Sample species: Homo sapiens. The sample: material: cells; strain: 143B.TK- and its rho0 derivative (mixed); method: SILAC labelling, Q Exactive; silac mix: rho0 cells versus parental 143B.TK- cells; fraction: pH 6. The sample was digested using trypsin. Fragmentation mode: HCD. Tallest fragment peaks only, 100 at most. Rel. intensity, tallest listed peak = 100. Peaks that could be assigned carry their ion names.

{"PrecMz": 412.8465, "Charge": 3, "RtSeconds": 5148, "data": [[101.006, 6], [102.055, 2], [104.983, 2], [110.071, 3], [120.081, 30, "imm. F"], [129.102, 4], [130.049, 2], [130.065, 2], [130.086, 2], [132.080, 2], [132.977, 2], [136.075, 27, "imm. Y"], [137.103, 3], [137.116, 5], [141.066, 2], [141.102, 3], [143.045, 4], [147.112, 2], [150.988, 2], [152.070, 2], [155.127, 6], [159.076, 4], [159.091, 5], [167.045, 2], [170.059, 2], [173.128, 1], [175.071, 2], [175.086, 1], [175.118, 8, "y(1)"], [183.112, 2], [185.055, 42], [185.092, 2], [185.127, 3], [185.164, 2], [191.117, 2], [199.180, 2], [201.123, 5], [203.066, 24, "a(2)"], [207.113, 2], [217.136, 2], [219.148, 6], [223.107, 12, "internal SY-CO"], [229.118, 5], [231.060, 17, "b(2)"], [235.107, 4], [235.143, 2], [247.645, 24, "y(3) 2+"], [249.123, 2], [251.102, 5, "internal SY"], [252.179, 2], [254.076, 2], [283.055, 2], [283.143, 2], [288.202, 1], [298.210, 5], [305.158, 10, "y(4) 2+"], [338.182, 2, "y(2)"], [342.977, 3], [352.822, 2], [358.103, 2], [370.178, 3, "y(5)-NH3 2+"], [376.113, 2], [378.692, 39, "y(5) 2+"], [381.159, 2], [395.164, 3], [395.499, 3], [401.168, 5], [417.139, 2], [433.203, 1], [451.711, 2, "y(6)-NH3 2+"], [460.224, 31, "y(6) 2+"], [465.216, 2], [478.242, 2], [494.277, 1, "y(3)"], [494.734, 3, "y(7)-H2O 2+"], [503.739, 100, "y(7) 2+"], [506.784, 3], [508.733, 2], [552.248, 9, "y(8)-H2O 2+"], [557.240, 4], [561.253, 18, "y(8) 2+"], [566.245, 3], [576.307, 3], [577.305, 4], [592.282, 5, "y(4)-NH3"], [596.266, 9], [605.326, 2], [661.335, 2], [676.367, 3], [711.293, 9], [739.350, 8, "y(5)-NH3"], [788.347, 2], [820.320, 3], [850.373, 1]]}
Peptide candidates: {"DDSYFDRYR": "99%"}
Molecular formula: C54H73N15O19
Precursor mass error: -2.5 ppm
Explained intensity: 60%
Backbone bonds with an ion: 8 of 8
Organism: Homo sapiens
Observed mass: 1235.518 Da
Residues the ladder does not order: none